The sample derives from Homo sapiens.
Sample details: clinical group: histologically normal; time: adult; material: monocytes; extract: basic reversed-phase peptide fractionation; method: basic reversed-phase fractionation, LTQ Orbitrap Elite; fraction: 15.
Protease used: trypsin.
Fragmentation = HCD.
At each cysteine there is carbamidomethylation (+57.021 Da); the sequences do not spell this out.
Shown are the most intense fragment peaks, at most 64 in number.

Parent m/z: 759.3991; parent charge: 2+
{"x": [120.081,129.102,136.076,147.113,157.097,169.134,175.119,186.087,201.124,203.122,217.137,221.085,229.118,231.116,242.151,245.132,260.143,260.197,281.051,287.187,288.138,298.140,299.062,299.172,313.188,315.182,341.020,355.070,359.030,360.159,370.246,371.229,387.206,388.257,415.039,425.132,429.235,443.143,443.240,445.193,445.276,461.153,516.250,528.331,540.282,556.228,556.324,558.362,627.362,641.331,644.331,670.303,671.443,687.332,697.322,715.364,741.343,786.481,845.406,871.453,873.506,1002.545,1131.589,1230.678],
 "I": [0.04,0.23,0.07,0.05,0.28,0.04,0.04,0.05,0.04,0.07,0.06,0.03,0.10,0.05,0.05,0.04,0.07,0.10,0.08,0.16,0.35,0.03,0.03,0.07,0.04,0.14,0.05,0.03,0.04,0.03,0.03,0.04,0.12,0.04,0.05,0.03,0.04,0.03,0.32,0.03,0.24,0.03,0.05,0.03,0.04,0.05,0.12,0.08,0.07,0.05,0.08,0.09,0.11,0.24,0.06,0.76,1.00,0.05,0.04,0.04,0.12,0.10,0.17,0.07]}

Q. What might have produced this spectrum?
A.
  [Carbamyl]-LMVEESDLLGQLK - 99%

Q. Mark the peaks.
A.
ion	m/z
a1	129.102
y1	147.113
b1	157.097
a2	260.143
y2	260.197
b2	288.138
int(LGQ)	299.172
int(MVE)	360.159
y3-H2O	370.246
y3-NH3	371.229
b3	387.206
y3	388.257
int(SDLL)	429.235
int(VEES)	445.193
y4	445.276
int(EESD)	461.153
b4	516.250
y5	558.362
y6	671.443
y7	786.481
y8	873.506
y9	1002.545
y10	1131.589

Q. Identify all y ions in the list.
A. y1, y2, y3, y4, y5, y6, y7, y8, y9 and y10.

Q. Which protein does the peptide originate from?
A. Gamma-tubulin complex component 4 (TUBGCP4, Q9UGJ1), residues 343 to 355.

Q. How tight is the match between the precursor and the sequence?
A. Compared with the calculated m/z (759.3976), the error amounts to +1.9 ppm.

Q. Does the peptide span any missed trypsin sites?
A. None were missed.